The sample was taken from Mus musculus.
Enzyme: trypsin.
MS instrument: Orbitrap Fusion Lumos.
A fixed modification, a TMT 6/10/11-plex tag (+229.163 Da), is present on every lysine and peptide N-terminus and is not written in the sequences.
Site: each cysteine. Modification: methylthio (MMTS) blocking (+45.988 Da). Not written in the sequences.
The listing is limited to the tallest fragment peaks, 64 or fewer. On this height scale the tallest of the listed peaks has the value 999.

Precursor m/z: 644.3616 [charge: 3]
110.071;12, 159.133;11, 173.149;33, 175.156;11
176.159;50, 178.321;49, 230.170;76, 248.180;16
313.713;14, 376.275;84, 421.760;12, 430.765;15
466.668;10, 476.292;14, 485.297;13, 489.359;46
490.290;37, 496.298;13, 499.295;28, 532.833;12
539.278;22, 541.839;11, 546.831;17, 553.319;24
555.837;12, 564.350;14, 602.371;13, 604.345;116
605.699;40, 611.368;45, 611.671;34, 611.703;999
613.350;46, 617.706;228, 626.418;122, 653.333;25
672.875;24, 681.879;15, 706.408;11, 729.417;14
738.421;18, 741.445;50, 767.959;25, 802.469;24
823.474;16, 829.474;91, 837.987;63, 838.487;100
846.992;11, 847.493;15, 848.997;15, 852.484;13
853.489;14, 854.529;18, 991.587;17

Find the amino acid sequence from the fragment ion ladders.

With m/z 644.3616 and charge 3+, the precursor has a neutral mass of 1930.063 Da.

The y series goes from the C-terminus, and its starting value is water plus a proton (19.018):
y1 376.275: +357.257 = K(+229.16)
y2 489.359: +113.084 = L/I
y3 626.418: +137.059 = H
y4 741.445: +115.027 = D
y5 854.529: +113.084 = L/I
y6 991.587: +137.058 = H
End of the y ladder to MH+: 939.48 = an unresolved gap

These steps get as far as <939.48>HLDHLK, leaving the gaps open. Leu and Ile weigh the same, so both are written L.

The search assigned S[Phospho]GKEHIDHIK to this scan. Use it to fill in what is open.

939.48 Da is [TMT6plex]-S[Phospho]GK[TMT6plex]E, whose residues add up to 939.483.
Peptide mass: 1930.065 Da (calculated).

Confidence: 99%
Ion assignments: imm H (110.07), cleaved tag (230.17), y3^2 (313.71), y1 (376.28), b4-H3PO4^2 (421.76), y2 (489.36), b5-H3PO4^2 (490.29), y6^2 (496.30), b5^2 (539.28), b6-H3PO4^2 (546.83), b7-H3PO4^2 (604.35), precursor-H3PO4^3 (611.70), y3 (626.42), b7^2 (653.33), b8-H3PO4^2 (672.88), b9-H3PO4^2 (729.42), y4 (741.45), y9^2 (767.96), y5 (854.53), y6 (991.59)